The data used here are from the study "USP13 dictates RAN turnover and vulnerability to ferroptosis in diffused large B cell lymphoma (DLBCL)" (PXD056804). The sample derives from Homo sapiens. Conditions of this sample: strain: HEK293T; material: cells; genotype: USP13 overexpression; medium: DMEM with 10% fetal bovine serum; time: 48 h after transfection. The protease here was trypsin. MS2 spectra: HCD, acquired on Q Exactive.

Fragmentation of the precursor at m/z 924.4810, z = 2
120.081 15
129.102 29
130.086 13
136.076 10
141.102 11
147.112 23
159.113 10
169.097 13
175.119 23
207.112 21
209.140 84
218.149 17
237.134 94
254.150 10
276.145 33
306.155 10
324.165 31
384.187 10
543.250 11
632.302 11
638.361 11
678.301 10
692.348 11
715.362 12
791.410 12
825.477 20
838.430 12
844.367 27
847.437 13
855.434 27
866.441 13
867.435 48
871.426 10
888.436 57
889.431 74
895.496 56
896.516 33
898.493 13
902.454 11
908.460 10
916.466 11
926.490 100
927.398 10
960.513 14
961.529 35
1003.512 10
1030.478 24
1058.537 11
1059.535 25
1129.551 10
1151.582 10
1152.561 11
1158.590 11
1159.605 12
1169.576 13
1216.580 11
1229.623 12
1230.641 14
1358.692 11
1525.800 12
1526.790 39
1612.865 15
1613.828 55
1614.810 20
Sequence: HVSPAGAAVGIPLSEDEAK
P(correct): 90%
Chemical formula: C80H130N22O28
Precursor error: +2.7 ppm
Share of listed intensity explained: 28%
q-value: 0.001
From protein: Bifunctional purine biosynthesis protein ATIC (ATIC, P31939)
Position in protein: 267-285
Organism: Homo sapiens
Neutral mass: 1846.947 Da
Stretches of unproven order: H1-V2, P4-V9, P12-L13, S14-E17
Identified fragments:
m/z 147.112: y(1)
m/z 218.149: y(2)
m/z 678.301: y(6)
m/z 888.436: y(8)
m/z 1058.537: y(10)
m/z 237.134: b(2)
m/z 324.165: b(3)
m/z 847.437: b(10)
m/z 960.513: b(11)
m/z 129.102: y(1)-H2O
m/z 130.086: y(1)-NH3
m/z 306.155: b(3)-H2O
m/z 209.140: a(2)